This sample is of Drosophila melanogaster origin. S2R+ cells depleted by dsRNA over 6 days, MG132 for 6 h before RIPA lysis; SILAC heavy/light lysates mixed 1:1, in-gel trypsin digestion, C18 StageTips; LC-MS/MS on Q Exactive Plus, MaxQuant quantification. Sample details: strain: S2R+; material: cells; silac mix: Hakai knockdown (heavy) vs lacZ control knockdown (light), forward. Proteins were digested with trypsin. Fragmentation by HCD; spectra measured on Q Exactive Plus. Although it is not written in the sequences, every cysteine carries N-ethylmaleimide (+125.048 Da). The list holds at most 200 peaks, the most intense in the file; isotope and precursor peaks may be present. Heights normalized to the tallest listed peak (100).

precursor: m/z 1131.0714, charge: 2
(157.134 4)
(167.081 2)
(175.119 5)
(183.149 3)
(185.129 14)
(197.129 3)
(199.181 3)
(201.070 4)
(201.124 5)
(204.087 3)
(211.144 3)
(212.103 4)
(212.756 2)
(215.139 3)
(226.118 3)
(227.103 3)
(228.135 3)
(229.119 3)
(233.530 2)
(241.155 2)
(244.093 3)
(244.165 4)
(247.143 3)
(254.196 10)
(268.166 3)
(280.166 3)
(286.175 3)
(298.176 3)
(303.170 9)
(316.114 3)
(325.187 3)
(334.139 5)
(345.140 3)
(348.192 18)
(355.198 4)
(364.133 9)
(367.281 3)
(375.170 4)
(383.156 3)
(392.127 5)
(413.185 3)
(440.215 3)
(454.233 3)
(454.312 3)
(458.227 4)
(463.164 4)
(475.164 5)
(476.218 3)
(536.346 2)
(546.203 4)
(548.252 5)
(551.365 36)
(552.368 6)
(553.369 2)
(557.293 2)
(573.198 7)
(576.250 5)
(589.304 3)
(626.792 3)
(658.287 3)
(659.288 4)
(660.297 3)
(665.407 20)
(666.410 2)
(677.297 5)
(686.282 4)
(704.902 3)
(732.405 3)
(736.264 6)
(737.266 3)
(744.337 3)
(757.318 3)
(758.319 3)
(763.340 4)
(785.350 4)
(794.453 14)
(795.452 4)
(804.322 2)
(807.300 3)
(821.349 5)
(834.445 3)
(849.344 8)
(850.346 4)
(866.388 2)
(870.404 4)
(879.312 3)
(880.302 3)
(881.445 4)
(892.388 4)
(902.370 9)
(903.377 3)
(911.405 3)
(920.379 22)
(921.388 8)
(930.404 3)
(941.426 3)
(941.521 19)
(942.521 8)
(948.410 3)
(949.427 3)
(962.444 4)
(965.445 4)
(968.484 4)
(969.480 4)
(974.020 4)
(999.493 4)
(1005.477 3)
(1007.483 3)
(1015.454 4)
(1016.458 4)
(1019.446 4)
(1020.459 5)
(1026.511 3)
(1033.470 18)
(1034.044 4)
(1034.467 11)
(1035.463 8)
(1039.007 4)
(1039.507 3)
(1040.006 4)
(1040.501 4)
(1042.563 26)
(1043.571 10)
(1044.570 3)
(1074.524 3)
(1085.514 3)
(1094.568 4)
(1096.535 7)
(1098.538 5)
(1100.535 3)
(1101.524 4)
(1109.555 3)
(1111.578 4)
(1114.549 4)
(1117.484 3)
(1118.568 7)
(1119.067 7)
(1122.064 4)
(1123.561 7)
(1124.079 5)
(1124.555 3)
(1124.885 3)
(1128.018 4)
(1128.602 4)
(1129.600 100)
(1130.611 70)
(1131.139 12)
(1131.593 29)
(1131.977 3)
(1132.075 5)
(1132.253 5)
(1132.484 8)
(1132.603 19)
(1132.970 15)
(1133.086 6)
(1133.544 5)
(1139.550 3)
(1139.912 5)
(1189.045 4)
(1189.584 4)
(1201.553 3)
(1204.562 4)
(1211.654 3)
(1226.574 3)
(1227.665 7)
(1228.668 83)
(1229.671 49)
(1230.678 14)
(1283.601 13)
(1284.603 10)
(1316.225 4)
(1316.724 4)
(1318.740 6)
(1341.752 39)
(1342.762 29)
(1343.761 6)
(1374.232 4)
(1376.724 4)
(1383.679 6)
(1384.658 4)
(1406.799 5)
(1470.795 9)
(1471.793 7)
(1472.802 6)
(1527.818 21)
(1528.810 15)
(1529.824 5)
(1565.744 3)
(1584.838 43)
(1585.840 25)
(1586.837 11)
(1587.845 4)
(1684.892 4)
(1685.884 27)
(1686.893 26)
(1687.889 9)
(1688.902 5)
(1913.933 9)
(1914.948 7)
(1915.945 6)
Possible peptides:
1. LAYCTGGEIVSTFENPSLVK(+8.01), 99%
Modified residues: a heavy SILAC label on K20 | Chemical formula: C95[13C]6H157N21[15N]2O33S | Precursor error: +4.7 ppm | Share of listed intensity explained: 54% | Cleavages seen: 17 of 19 | Organism: Drosophila melanogaster | Precursor neutral mass: 2260.128 Da
Explained peaks:
157.134	a2+
185.129	b2+
201.124	int SL
212.103	int NP
244.093	int EN
254.196	y2+
280.166	int PSL-H2O
298.176	int PSL
345.140	int TGGE
348.192	b3+
364.133	int YC-CO
367.281	y3+
392.127	int YC
454.312	y4+
463.164	int AYC
548.252	a4+
551.365	y5+
552.368	y5+ iso1
553.369	y5+ iso2
576.250	b4+
659.288	b5-H2O+
660.297	b5-H2O+ iso1
665.407	y6+
666.410	y6+ iso1
677.297	b5+
794.453	y7+
795.452	y7+ iso1
834.445	y16-H2O++
892.388	a8+
902.370	b8-H2O+
903.377	b8-H2O+ iso1
920.379	b8+
921.388	b8+ iso1
941.521	y8+
942.521	y8+ iso1
1005.477	a9+
1015.454	b9-H2O+
1016.458	b9-H2O+ iso1
1033.470	b9+
1034.467	b9+ iso1
1035.463	b9+ iso2
1039.007	y18++
1039.507	y18++ iso1
1040.006	y18++ iso2
1040.501	y18++ iso3
1042.563	y9+
1043.571	y9+ iso1
1044.570	y9+ iso2
1074.524	y19++
1122.064	p-H2O++
1201.553	b11-H2O+
1228.668	y11+
1229.671	y11+ iso1
1230.678	y11+ iso2
1341.752	y12+
1342.762	y12+ iso1
1343.761	y12+ iso2
1470.795	y13+
1471.793	y13+ iso1
1472.802	y13+ iso2
1527.818	y14+
1528.810	y14+ iso1
1529.824	y14+ iso2
1584.838	y15+
1585.840	y15+ iso1
1586.837	y15+ iso2
1587.845	y15+ iso3
1685.884	y16+
1686.893	y16+ iso1
1687.889	y16+ iso2
1688.902	y16+ iso3
1913.933	y17+
1914.948	y17+ iso1
1915.945	y17+ iso2